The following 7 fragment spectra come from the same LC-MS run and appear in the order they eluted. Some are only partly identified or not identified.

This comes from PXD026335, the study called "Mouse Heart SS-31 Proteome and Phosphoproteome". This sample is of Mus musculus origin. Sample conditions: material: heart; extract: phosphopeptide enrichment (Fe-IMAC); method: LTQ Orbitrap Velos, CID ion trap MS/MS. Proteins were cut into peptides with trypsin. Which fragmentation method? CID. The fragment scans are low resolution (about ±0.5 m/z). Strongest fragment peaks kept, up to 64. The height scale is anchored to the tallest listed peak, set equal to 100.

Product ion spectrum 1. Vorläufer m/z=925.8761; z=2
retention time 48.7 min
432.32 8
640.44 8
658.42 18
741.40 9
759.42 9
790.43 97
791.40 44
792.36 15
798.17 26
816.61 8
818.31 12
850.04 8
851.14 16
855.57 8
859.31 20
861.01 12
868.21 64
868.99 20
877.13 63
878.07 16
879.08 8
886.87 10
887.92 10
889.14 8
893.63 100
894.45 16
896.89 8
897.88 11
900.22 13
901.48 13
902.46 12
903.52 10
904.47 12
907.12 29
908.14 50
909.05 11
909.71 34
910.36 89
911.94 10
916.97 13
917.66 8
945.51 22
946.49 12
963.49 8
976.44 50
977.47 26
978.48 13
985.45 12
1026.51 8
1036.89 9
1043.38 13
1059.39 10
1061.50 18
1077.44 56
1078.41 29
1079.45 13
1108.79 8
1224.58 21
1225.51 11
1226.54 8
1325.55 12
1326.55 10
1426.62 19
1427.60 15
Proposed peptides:
- ASS[+79.9663]VTTFTGEPNM[+15.9949]C[+57.0215]PR, probability 50%
- AS[+79.9663]SVTTFTGEPNM[+15.9949]C[+57.0215]PR, probability 45%
Same sequence; the site is what is uncertain.
From protein: Cysteine-rich protein 2 (Crip2, Q9DCT8); Protein's organism: Mus musculus
Ions assigned under the best match: {"y3": 432.32, "y6": 790.43, "y8": 976.44, "y9": 1077.44, "y10": 1224.58, "y11": 1325.55, "y12": 1426.62, "b10": 1061.50, "b10-98": 963.49, "b10-18": 1043.38, "a9": 904.47, "precursor-98(2+)": 877.13, "precursor-18(2+)": 916.97, "y6 M+1": 791.40, "y8 M+1": 977.47, "y9 M+1": 1078.41, "y10 M+1": 1225.51, "y11 M+1": 1326.55, "y12 M+1": 1427.60}

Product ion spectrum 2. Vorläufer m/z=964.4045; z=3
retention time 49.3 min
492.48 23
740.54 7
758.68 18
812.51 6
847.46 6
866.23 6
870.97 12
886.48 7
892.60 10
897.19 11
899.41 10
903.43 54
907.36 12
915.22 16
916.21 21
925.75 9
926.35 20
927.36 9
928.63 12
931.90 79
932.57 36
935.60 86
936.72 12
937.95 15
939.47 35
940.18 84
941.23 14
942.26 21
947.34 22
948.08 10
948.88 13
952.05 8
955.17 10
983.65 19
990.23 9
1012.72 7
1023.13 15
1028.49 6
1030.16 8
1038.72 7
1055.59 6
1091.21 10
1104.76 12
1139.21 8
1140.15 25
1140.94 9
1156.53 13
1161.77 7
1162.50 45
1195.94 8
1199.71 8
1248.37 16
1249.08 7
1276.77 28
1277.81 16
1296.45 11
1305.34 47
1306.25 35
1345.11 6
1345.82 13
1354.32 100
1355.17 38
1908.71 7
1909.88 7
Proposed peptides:
- SPPDSEAYYGETDS[+79.9663]DVDGPATQEKPR, probability 75%
- SPPDSEAYYGET[+79.9663]DSDVDGPATQEKPR, probability 10%
Same sequence; the site is what is uncertain.
From protein: Synaptopodin 2-like protein (Synpo2l, Q8BWB1); Protein's organism: Mus musculus
Ions assigned under the best match: {"y6": 758.68, "y9(2+)": 492.48, "y19(2+)": 1104.76, "y20(2+)": 1140.15, "y22(2+)": 1248.37, "y23(3+)": 870.97, "y24(2+)": 1354.32, "y24(3+)": 903.43, "y25(3+)": 935.60, "b8": 847.46, "b17": 1908.71, "b17(2+)": 955.17, "y7-17": 812.51, "y17-98(2+)": 892.60, "y19-98(2+)": 1055.59, "y20-98(2+)": 1091.21, "y24-18(2+)": 1345.11, "y9 or b18(2+)": 983.65, "y18(2+) or b19-18(2+)": 1023.13, "y24-98(2+) or y23(2+)": 1305.34, "precursor-98(3+)": 931.90, "b17 M+1": 1909.88}

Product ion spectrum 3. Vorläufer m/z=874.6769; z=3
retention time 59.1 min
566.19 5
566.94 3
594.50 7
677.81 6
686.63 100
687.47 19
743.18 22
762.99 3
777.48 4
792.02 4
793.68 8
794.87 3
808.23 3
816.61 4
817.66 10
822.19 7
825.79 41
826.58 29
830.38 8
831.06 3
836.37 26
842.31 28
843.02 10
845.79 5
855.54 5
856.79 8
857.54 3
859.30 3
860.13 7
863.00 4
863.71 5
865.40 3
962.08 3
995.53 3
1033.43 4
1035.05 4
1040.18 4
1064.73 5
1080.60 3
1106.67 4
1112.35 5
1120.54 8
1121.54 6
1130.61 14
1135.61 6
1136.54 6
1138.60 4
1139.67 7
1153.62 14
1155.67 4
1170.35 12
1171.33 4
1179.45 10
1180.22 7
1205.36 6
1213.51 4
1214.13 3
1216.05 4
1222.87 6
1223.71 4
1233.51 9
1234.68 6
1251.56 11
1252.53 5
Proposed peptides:
- TLSQS[+79.9663]S[+79.9663]ESGTLPSGPPGHTM[+15.9949]EVSC[+57.0215], probability 30%
- TLS[+79.9663]QSS[+79.9663]ESGTLPSGPPGHTM[+15.9949]EVSC[+57.0215], probability 20%
- TLS[+79.9663]QS[+79.9663]SESGTLPSGPPGHTM[+15.9949]EVSC[+57.0215], probability 15%
- TLSQS[+79.9663]SES[+79.9663]GTLPSGPPGHTM[+15.9949]EVSC[+57.0215], probability 5%
Same sequence; the site is what is uncertain.
Ions assigned under the best match: {"y9": 1033.43, "y10": 1130.61, "y13(2+)": 686.63, "y14(2+)": 743.18, "b11": 1251.56, "b22(2+)": 1179.45, "b11-98": 1153.62, "b11-18": 1233.51, "b21-98(2+)": 1080.60, "precursor-98(3+)": 842.31, "b11-18 M+1": 1234.68, "b11 M+1": 1252.53}

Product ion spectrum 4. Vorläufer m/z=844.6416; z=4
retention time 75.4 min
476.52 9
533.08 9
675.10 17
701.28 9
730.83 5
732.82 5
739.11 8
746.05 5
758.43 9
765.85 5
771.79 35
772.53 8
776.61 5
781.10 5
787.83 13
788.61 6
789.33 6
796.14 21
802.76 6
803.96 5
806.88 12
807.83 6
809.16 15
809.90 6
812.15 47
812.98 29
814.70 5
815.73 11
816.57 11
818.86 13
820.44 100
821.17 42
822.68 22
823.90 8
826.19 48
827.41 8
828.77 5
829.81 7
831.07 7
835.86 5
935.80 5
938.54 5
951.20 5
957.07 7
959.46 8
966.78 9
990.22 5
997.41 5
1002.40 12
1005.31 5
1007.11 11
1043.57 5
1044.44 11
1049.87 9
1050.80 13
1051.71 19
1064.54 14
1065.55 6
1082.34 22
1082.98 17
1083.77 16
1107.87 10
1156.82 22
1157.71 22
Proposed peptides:
- MPETNQLHLPNPSSQADS[+79.9663]PSSEKSPGSTPFK, probability 70%
- MPETNQLHLPNPSS[+79.9663]QADSPSSEKSPGSTPFK, probability 5%
Same sequence; the site is what is uncertain.
Ions assigned under the best match: {"y13(2+)": 675.10, "y14(2+)": 758.43, "y15(2+)": 815.73, "y19(2+)": 1002.40, "y22(2+)": 1156.82, "y22(3+)": 771.79, "y23(3+)": 809.16, "y28(3+)": 1007.11, "y30(3+)": 1082.34, "b6": 701.28, "b8(2+)": 476.52, "b9": 1064.54, "b9(2+)": 533.08, "y21(2+) or y22-98(2+)": 1107.87, "b9 M+1": 1065.55}

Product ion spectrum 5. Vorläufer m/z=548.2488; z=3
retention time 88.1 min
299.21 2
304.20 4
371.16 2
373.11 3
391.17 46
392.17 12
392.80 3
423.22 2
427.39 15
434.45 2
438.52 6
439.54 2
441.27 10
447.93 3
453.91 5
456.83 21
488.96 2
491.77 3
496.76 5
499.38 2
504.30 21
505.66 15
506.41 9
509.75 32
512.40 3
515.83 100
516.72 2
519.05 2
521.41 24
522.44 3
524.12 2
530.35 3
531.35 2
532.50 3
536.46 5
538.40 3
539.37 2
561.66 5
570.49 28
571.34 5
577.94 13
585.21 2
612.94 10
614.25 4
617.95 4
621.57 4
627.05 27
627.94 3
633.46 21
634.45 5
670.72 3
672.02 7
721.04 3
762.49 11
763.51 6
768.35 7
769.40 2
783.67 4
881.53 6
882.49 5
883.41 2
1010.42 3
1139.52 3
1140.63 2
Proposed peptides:
- SDLS[+79.9663]RELEEISER, probability 85%
- S[+79.9663]DLSRELEEISER, probability 15%
Same sequence; the site is what is uncertain.
Order not fixed by the main ion series: S1-D2, L3-E6, E12-R13
Ions assigned under the best match: {"y2": 304.20, "y3": 391.17, "y4": 504.30, "y5": 633.46, "y6": 762.49, "y7(2+)": 438.52, "y11(2+)": 721.04, "b6": 768.35, "b7": 881.53, "b7(2+)": 441.27, "b8": 1010.42, "b8(2+)": 505.66, "b9": 1139.52, "b9(2+)": 570.49, "b10(2+)": 627.05, "y11-98(2+)": 672.02, "b8-98(2+)": 456.83, "b9-98(2+)": 521.41, "b10-98(2+)": 577.94, "b11-98(2+)": 621.57, "precursor-98(3+)": 515.83, "y3 M+1": 392.17, "y5 M+1": 634.45, "y6 M+1": 763.51, "b6 M+1": 769.40, "b9 M+1": 1140.63}

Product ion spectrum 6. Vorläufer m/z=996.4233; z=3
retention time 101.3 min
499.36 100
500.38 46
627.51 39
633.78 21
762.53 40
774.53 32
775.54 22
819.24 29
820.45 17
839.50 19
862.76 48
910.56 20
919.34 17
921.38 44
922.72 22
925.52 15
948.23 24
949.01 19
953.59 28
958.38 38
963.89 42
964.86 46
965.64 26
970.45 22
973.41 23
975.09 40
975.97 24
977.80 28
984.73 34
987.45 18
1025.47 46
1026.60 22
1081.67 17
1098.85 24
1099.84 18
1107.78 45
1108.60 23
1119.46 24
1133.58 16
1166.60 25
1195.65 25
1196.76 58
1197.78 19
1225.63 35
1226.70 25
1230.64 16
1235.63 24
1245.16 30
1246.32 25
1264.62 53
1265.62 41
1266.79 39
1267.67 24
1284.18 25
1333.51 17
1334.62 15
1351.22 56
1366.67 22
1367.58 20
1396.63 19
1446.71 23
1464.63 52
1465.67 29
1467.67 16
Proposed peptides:
- AGGAES[+79.9663]GPEEDALSLGAEAC[+57.0215]NFM[+15.9949]QPLGGR, probability 90%
From protein: Synaptopodin 2-like protein (Synpo2l, Q8BWB1); Protein's organism: Mus musculus; Order not fixed by the main ion series: A1-A12, G16-A19, C20-N21, P25-R29
Ions assigned: {"y5": 499.36, "y6": 627.51, "y7": 774.53, "y8": 921.38, "y10": 1195.65, "y14(2+)": 762.53, "y15(2+)": 819.24, "y16(2+)": 862.76, "y17(2+)": 919.34, "b13": 1264.62, "b15": 1464.63, "b22(2+)": 1107.78, "b13-98": 1166.60, "b14-18": 1333.51, "precursor-98(3+)": 963.89, "b13 M+1": 1265.62, "b14-18 M+1": 1334.62, "b15 M+1": 1465.67}

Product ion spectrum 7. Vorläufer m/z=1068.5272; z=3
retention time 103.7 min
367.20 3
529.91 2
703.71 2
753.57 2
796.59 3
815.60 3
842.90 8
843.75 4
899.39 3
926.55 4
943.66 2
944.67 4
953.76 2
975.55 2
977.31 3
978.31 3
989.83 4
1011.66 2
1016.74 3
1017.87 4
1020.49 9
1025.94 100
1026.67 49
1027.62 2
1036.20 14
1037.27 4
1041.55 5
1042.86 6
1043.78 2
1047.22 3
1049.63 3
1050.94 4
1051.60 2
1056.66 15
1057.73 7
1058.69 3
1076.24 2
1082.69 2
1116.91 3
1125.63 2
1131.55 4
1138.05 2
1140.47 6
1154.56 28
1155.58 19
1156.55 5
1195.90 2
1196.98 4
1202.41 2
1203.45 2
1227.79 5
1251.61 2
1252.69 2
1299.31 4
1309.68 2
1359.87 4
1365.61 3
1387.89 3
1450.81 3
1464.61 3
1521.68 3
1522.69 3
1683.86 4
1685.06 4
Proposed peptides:
- RVSSS[+79.9663]SELDLPPGDPC[+57.0215]EAGLLQLDVSLLR, probability 25%
- RVSSSS[+79.9663]ELDLPPGDPC[+57.0215]EAGLLQLDVSLLR, probability 25%
- RVSS[+79.9663]SSELDLPPGDPC[+57.0215]EAGLLQLDVSLLR, probability 20%
- RVS[+79.9663]SSSELDLPPGDPC[+57.0215]EAGLLQLDVSLLR, probability 20%
Same sequence; the site is what is uncertain.
From protein: Unconventional myosin-XVIIIa (Myo18a, Q9JMH9); Protein's organism: Mus musculus
Ions assigned under the best match: {"y7": 815.60, "y9": 1056.66, "y15": 1683.86, "y18(2+)": 977.31, "b9": 1041.55, "b10": 1154.56, "b11": 1251.61, "b25-98(2+)": 1309.68, "y19(2+) or b20-98(2+)": 1025.94, "precursor-98(3+)": 1036.20, "y9 M+1": 1057.73, "b10 M+1": 1155.58}